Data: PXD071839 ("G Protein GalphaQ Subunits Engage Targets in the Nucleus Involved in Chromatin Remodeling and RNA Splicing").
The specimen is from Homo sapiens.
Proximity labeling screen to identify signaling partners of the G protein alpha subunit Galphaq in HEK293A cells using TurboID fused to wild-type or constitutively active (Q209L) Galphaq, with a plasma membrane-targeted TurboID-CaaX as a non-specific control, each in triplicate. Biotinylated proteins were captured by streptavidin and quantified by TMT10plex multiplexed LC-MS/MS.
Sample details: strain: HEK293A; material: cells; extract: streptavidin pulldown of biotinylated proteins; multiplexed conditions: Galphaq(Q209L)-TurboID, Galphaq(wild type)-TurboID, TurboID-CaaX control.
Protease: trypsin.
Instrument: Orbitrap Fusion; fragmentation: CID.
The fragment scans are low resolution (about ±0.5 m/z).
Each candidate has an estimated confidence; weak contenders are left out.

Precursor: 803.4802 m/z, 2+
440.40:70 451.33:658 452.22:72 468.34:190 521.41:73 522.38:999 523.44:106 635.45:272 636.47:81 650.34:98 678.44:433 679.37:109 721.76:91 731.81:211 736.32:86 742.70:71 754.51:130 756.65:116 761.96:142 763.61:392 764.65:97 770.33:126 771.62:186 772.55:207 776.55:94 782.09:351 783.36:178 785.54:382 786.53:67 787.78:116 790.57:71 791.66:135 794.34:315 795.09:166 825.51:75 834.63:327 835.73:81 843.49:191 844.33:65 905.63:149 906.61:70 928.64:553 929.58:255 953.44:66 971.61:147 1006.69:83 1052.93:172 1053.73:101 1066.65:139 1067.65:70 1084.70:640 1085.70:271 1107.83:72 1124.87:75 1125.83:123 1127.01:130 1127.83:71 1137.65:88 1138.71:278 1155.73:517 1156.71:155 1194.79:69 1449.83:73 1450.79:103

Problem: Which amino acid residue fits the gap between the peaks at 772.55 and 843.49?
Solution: The interval measures 70.94 and matches alanine (A), residue mass 71.04.

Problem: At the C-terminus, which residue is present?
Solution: K, lysine.

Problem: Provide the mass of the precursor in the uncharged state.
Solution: 1604.946 Da, from (m/z − 1.00728) × 2.

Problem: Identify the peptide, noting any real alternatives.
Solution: GLQISTTAAQIAK(+304.21) (0.99)

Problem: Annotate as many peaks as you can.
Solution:
451.33: y1
452.22: y1 13C
522.38: y2
523.44: y2 13C
635.45: y3
636.47: y3 13C
754.51: b8-H2O
763.61: y4
764.65: y4 13C
772.55: b8
794.34: prec-H2O^2+
825.51: b9-H2O
834.63: y5
835.73: y5 13C
843.49: b9
844.33: b9 13C
905.63: y6
906.61: y6 13C
953.44: b10-H2O
971.61: b10
1006.69: y7
1066.65: b11-H2O
1084.70: b11
1085.70: b11 13C
1107.83: y8
1137.65: b12-H2O
1138.71: b12-NH3
1155.73: b12
1156.71: b12 13C
1194.79: y9

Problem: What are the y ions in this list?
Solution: y1, y2, y3, y4, y5, y6, y7, y8 and y9.

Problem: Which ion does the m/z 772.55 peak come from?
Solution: The signal at m/z 772.55 is annotated b8: the first 8 residues (GLQISTTA), charge 1+.